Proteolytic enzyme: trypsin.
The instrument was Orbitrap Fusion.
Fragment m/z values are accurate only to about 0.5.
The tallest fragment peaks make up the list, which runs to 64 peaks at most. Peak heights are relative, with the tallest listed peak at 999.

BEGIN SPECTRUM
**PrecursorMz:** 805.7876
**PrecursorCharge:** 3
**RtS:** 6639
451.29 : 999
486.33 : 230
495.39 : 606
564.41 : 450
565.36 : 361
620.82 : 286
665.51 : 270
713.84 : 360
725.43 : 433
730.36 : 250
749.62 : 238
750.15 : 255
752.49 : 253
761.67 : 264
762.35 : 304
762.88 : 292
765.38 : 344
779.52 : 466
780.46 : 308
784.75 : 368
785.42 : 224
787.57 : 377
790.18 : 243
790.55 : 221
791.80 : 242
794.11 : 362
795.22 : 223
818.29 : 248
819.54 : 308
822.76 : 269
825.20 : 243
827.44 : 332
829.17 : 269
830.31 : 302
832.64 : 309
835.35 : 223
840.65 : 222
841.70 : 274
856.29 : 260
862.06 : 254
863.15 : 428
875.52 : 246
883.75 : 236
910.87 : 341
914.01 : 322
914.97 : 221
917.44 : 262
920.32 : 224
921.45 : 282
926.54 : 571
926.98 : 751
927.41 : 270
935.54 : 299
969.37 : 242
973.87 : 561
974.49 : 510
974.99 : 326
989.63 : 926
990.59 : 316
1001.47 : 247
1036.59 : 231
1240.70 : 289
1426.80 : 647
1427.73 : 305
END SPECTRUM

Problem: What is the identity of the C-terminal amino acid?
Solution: Lysine (K)

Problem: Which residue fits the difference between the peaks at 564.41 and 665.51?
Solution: The interval measures 101.10 and matches threonine (T), residue mass 101.05.

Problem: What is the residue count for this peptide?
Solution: The peptide has 15 residues.

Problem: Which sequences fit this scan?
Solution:
  (tmtpro)-FIC(cam)PLTGM(ox)WPINTLK(tmtpro) 99%

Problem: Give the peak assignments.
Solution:
y1 +K(tmtpro) 451.29
y2 +L 564.41
y3 +T 665.51
y4 +N 779.52
y6 +PI 989.63
y6++ 495.39
b3 +(tmtpro)-FIC(cam) 725.43
b5 +PL 935.54
b6 +T 1036.59
b8 +GM(ox) 1240.70
b8++ 620.82
b9 +W 1426.80
b9++ 713.84
b10++ +P 762.35
y5-NH3 875.52
y6 isotope 990.59
b9 isotope 1427.73

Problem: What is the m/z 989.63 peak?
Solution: The annotation at m/z 989.63 is y6, which stands for the last 6 residues (PINTLK), charge 1+.

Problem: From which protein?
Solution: Beta-2-glycoprotein 1 (APOH, F6UM69), residues 91 to 105 (not unique: other genes encoding it, 1).